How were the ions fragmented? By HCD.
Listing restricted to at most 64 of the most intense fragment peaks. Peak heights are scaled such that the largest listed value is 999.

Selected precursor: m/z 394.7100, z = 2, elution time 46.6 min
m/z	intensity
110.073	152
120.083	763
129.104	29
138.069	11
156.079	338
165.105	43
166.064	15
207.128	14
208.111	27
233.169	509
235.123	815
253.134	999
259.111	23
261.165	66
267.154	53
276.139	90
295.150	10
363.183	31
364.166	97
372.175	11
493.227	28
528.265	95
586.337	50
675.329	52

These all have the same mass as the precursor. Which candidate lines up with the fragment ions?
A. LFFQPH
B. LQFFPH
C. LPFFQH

Choose A, LFFQPH. Compare the matched b and y ions: 5 for A, 3 for B and 2 for C.

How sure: probable, 90%
Peak identities:
mz,ion
110.073,Imm-H
120.083,Imm-F
138.069,y1-H2O
156.079,y1
233.169,a2
235.123,y2-H2O
253.134,y2
261.165,b2
267.154,internal FF-CO
276.139,internal FQ
295.150,internal FF
363.183,y3-H2O
364.166,y3-NH3
528.265,y4
675.329,y5